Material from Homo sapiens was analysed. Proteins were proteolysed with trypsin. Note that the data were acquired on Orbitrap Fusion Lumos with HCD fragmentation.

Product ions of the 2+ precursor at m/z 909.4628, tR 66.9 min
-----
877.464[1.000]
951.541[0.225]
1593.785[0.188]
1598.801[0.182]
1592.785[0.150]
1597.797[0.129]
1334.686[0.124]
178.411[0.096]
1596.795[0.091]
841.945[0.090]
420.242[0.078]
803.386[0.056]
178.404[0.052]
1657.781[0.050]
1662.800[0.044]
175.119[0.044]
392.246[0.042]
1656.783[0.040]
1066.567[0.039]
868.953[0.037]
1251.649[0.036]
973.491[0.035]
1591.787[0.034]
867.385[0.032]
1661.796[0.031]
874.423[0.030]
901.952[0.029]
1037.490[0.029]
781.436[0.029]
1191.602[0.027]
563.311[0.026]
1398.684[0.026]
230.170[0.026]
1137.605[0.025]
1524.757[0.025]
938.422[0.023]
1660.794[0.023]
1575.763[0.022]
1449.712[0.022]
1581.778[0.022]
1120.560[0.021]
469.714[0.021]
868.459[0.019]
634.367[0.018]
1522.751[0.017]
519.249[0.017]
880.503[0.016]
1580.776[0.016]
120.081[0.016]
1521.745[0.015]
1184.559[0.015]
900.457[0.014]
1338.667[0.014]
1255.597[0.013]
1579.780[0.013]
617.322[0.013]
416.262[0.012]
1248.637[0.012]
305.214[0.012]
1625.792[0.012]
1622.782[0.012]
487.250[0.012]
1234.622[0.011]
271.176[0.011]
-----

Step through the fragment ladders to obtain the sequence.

With m/z 909.4628 and charge 2+, the precursor has a neutral mass of 1816.911 Da.

y ladder from the C-terminus, baseline water + proton = 19.018:
y1 175.119: +156.101 = R
y3 416.262: +241.143 = a gap, perhaps L/I + Q
y5 634.367: +218.105 = a gap, perhaps A + F
y6 781.436: +147.069 = F
y7 880.503: +99.067 = V
y8 951.541: +71.038 = A
y9 1066.567: +115.026 = D
y10 1137.605: +71.038 = A
y11 1251.649: +114.044 = N
y12 1398.684: +147.035 = M(+15.99)
From the final y ion to the whole peptide (MH+): 419.23 = D with the terminal +304.21

b ladder as read from the N-terminus, with a proton (1.007) as the base:
b1 420.242: +419.235 = D with the terminal +304.21
b ion 867.385: +447.143 = a gap that this step does not resolve
b ion 938.422: +71.037 = A
b ion 1037.490: +99.068 = V
b ion 1184.559: +147.069 = F
b ion 1255.597: +71.038 = A

From b 1255.597, y 416.262 and the neutral mass: 147.07 = F

The steps fix (+304.21)-DM(+15.99)NADAVFAF[gap 241.143]R, where a mass stands for residues that they leave open.

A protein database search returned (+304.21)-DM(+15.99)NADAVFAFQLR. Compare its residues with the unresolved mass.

The gap of 241.143 is QL, calculated 241.143.
The whole peptide comes to 1816.910 Da, against 1816.911 measured.

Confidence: secure
Interpreted peaks:
y1: 175.12
y3: 416.26
y5: 634.37
y6: 781.44
y7: 880.50
y8: 951.54
y9: 1066.57
y10: 1137.61
y11: 1251.65
y12: 1398.68
b1: 420.24
b5: 867.39
b6: 938.42
b7: 1037.49
b8: 1184.56
b9: 1255.60
y2-17: 271.18
y11-17: 1234.62
y11-18^2: 617.32
y12-64: 1334.69
b5-64: 803.39
b6-64: 874.42
b7-64: 973.49
b8-64: 1120.56
b9-64: 1191.60
b10-64: 1338.67
b12-18: 1625.79
a1: 392.25
prec-64^2: 877.46
prec-18^2: 900.46
immonium F: 120.08
tag ion: 305.21